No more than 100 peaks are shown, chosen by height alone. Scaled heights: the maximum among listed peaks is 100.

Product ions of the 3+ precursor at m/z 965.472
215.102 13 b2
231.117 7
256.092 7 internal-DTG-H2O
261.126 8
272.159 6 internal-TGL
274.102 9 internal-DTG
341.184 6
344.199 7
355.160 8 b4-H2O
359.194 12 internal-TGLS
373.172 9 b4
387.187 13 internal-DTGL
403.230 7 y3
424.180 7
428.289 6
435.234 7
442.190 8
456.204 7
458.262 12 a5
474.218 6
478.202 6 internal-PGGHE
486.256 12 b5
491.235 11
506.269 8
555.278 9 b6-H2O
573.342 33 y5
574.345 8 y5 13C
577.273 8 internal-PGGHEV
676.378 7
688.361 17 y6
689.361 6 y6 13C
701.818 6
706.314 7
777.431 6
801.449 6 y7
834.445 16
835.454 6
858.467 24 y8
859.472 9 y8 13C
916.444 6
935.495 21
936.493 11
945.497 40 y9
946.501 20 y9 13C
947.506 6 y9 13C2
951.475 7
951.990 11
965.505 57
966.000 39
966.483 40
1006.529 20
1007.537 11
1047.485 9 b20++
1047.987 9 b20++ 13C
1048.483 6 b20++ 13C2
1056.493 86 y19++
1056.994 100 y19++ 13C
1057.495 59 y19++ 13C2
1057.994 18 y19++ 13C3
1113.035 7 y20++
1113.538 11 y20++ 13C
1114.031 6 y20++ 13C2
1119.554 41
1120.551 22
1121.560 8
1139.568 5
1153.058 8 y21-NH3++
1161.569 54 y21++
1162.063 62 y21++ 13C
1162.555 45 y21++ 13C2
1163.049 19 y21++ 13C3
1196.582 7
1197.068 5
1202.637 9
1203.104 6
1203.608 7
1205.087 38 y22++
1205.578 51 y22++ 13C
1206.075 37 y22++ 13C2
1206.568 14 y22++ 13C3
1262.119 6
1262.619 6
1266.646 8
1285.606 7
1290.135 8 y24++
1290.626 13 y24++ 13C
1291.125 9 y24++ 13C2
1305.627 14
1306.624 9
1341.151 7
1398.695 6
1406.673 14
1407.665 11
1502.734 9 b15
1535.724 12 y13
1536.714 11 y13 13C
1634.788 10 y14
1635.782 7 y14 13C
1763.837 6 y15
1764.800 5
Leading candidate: VDTGLSPLPGGHEVE[Methyl]TWC[Carbamidomethyl]SGLDGLVER 0.90
Modifications: methylation on E15 and carbamidomethylation on C18
Share of listed intensity explained: 65%
Protein: Fructose-bisphosphate aldolase (FBA1, D7FNZ9)
Order not fixed by the main ion series: V1-D2, P9-H12, T16-C18, G23-L24, V25-R27
Further peaks fit a co-eluting peptide: VMLM[Oxidation]PEDKPETDLIM[Oxidation]IATGTGIAPYR, charge 3, m/z 965.48; its peaks: b2 231.117, b3 344.199, y3 435.234, b4 491.235, y4 506.269, y6 676.378, y8 834.445, y9 935.495, y10 1006.529, y12 1266.646

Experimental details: The sample was obtained from Ectocarpus siliculosus. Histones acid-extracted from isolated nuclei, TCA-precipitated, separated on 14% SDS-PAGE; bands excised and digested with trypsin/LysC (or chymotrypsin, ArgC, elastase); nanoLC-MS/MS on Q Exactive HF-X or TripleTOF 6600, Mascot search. Recorded for this sample: strain: Ec32; material: histones from isolated nuclei; extract: acid-extracted histones, SDS-PAGE gel band, protease digest. The sample was digested using trypsin. Instrument: Q Exactive HF-X (fragmentation by HCD).